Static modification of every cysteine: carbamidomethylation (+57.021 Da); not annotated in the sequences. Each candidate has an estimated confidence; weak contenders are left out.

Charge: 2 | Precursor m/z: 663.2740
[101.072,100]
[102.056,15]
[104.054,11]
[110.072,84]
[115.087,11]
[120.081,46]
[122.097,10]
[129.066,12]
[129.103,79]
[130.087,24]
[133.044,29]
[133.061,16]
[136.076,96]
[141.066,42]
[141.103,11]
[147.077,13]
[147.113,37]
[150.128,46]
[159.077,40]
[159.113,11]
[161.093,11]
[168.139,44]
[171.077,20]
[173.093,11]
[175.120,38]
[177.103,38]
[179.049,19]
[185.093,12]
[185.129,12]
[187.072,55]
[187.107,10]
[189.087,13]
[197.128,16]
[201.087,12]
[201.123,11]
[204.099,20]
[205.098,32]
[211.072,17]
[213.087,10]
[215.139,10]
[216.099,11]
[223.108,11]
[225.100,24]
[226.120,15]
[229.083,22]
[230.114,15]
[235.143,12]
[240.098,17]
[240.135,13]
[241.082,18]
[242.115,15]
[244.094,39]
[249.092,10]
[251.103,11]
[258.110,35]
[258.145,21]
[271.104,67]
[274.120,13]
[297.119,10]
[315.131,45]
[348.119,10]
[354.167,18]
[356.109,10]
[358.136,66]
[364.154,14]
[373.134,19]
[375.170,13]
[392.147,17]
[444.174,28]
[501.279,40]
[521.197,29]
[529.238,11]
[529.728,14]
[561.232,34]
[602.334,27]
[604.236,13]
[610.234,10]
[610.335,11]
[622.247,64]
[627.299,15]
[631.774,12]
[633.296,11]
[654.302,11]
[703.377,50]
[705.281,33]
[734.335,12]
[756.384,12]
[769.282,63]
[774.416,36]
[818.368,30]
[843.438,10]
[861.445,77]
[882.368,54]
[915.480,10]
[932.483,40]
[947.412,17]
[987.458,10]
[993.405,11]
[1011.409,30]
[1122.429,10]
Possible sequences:
#1 ADQELM[Oxidation]TYSHD (near certain)
Calculated monoisotopic mass: 1324.5241 Da | Source protein: Guanine nucleotide-binding protein G(I)/G(S)/G(T) subunit beta-1 (GNB1, P62873) | Protein positions: 257-267
Annotated peaks: 271.104 is y2 | 358.136 is y3 | 521.197 is y4 | 622.247 is y5 | 769.282 is y6 | 882.368 is y7 | 1011.409 is y8 | 187.072 is b2 | 315.131 is b3 | 444.174 is b4 | 604.236 is y5-H2O | 705.281 is y6-CH4SO | 818.368 is y7-CH4SO | 947.412 is y8-CH4SO | 993.405 is y8-H2O | 561.232 is y9-H2O^2 | 297.119 is b3-H2O | 159.077 is a2 | 373.134 is int(DQE) | 101.072 is imm Q | 102.056 is imm E | 104.054 is imm M | 110.072 is imm H | 136.076 is imm Y

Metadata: Species: Homo sapiens. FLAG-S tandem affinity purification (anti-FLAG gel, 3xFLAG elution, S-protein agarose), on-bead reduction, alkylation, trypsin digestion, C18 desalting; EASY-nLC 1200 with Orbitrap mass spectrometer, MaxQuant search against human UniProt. Digest: trypsin. The fragmentation method was HCD, and the measurements were made on Q Exactive.